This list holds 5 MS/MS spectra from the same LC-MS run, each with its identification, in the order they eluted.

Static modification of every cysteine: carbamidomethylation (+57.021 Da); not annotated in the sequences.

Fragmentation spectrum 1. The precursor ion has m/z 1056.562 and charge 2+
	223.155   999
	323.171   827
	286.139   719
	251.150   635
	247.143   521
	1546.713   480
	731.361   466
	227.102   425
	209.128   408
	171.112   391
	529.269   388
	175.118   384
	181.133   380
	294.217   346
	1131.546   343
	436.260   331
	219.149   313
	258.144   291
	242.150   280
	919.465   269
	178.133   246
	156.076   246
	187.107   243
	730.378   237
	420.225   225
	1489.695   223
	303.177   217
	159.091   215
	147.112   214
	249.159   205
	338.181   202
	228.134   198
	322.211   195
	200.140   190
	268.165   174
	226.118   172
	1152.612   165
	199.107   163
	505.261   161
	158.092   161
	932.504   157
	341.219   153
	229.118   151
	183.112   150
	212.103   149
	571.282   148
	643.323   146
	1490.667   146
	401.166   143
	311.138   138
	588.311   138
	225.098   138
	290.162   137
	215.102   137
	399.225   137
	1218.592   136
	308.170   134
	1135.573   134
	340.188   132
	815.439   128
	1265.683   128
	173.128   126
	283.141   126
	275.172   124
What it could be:
1. GLDVDALYISHIQVNQAQK [98%]
Formula: C93H150N26O30
Bonds covered: 9 of 18
Precursor neutral mass: 2111.109 Da
Explained peaks:
- 147.112: y1
- 171.112: b2
- 258.144: a3
- 275.172: y2
- 286.139: b3
- 571.282: b6
- 588.311: y5
- 815.439: y7
- 919.465: b17(2+)
- 1135.573: y10-17
- 1152.612: y10
- 1265.683: y11

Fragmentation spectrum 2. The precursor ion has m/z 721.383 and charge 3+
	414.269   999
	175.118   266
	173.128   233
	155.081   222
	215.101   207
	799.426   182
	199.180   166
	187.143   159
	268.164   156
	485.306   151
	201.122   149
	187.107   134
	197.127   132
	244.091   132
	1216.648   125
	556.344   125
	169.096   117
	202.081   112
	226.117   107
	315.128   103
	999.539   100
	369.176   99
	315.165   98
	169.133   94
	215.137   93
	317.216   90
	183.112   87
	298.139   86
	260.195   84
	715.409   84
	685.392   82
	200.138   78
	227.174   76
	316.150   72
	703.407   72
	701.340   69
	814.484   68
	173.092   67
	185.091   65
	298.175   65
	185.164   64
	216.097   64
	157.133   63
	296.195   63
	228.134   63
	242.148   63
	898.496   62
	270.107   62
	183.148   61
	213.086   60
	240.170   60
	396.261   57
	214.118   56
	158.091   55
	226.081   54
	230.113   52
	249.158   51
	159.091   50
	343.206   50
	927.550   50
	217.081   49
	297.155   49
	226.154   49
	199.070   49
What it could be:
1. VDTASNLFTTITVNEAAPGLK [99%]
Formula: C95H156N24O33
Bonds covered: 12 of 20
Precursor neutral mass: 2161.127 Da
Explained peaks:
- 187.107: a2
- 215.101: b2
- 226.117: APG internal
- 260.195: y2
- 268.164: PGL internal
- 297.155: AAPG internal
- 298.139: b3-18
- 315.128: NEA internal
- 315.165: SNL internal
- 316.150: b3
- 317.216: y3
- 369.176: b4-18
- 396.261: y4-18
- 414.269: y4
- 485.306: y5
- 556.344: y6
- 685.392: y7
- 701.340: b7
- 799.426: y8
- 898.496: y9
- 999.539: y10

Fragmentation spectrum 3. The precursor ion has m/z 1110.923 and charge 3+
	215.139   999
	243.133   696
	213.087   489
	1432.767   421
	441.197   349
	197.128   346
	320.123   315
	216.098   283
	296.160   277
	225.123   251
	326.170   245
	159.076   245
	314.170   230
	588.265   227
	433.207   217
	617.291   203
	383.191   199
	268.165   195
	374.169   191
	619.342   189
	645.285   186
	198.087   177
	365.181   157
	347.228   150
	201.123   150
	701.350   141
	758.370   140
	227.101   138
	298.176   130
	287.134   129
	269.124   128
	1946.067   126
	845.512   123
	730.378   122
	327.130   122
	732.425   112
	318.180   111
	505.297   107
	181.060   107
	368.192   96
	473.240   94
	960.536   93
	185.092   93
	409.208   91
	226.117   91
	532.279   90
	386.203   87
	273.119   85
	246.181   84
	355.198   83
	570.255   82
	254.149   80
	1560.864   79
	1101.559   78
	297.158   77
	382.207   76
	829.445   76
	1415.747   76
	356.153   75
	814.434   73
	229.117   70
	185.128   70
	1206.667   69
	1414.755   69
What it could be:
1. ELASQPDIDGFLVGGASLKPEFVDIINSATVK [90%]
Formula: C150H240N36O49
Bonds covered: 13 of 31
Precursor neutral mass: 3329.747 Da
Explained peaks:
- 159.076: AS internal
- 185.092: PD-28 internal
- 185.128: LA internal
- 198.087: SQ-18 internal
- 201.123: y4-17(2+)
- 213.087: PD internal
- 215.139: a2
- 216.098: SQ internal
- 225.123: b2-18
- 226.117: QP internal
- 227.101: PE internal
- 229.117: DI internal
- 243.133: b2
- 246.181: y2
- 269.124: ASQ-18 internal
- 273.119: NSA internal
- 287.134: ASQ internal
- 296.160: b3-18
- 314.170: b3
- 318.180: GFL internal
- 320.123: DGF internal
- 326.170: PDI internal
- 347.228: y3
- 355.198: KPE internal
- 374.169: PEF internal
- 383.191: b4-18
- 386.203: INSA internal
- 433.207: IDGF internal
- 441.197: PDID internal
- 473.240: PEFV internal
- 505.297: y5
- 588.265: PEFVD internal
- 619.342: y6
- 645.285: PDIDGF internal
- 701.350: PEFVDI internal
- 732.425: y7
- 845.512: y8
- 960.536: y9
- 1206.667: y11
- 1414.755: y13-18
- 1415.747: y13-17
- 1432.767: y13
- 1560.864: y14
- 1946.067: y19

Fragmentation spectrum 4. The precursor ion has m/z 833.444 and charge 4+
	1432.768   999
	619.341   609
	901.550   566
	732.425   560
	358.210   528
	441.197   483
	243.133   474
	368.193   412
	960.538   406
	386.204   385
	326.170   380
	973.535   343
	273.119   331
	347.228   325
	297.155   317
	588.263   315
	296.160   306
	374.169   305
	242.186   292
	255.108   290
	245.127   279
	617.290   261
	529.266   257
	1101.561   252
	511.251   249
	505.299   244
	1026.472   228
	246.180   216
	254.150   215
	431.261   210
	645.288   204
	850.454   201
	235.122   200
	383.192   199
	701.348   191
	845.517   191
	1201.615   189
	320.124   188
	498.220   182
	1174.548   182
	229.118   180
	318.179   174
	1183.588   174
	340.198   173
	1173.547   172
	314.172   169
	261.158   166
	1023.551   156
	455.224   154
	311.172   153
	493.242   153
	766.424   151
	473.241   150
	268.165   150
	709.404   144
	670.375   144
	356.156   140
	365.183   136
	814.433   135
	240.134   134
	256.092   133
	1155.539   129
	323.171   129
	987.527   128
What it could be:
1. ELASQPDIDGFLVGGASLKPEFVDIINSATVK [90%]
Formula: C150H240N36O49
Bonds covered: 14 of 31
Precursor neutral mass: 3329.747 Da
Explained peaks:
- 243.133: b2
- 246.180: y2
- 255.108: NSA-18 internal
- 273.119: NSA internal
- 296.160: b3-18
- 314.172: b3
- 318.179: GFL internal
- 320.124: DGF internal
- 326.170: PDI internal
- 347.228: y3
- 374.169: PEF internal
- 383.192: b4-18
- 386.204: INSA internal
- 441.197: PDID internal
- 473.241: PEFV internal
- 498.220: PDIDG internal
- 505.299: y5
- 511.251: b5-18
- 529.266: b5
- 588.263: PEFVD internal
- 619.341: y6
- 645.288: PDIDGF internal
- 701.348: PEFVDI internal
- 732.425: y7
- 845.517: y8
- 960.538: y9
- 973.535: y19(2+)
- 1026.472: b10
- 1155.539: b11-18
- 1173.547: b11
- 1174.548: b11 M+1
- 1432.768: y13

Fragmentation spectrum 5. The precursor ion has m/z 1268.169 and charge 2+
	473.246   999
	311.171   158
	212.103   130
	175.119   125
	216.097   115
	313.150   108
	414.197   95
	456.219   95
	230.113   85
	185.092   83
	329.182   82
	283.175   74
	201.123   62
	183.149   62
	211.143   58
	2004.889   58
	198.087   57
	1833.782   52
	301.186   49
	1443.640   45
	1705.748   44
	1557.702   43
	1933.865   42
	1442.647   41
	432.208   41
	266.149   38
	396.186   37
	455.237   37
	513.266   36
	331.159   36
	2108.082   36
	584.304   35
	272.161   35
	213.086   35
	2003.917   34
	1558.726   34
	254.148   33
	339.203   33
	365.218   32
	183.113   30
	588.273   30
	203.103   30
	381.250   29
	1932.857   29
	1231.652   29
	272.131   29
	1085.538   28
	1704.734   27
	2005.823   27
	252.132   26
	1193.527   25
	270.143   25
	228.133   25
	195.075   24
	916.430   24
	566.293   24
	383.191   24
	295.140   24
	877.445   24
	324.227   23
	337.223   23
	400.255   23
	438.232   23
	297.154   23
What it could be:
1. GASLVPLLGIDVWEHAYYLQYK [90%]
Formula: C122H179N27O32
Bonds covered: 6 of 21
Precursor neutral mass: 2534.323 Da
Explained peaks:
- 198.087: b3-18
- 216.097: b3
- 301.186: a4
- 311.171: b4-18
- 329.182: b4
- 438.232: y3
- 877.445: y6
- 1085.538: y8
- 2108.082: y17
Another precursor seems to contribute: TTQTVAVEFDTFYNAAWDPSNR, 2+, precursor 1267.08. Ions: y1 175.119, b2 203.103, b3 331.159, b4 432.208, y4 473.246, y5 588.273, y8 916.430, y10 1193.527

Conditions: Proteins were digested with trypsin. The fragments were produced by HCD.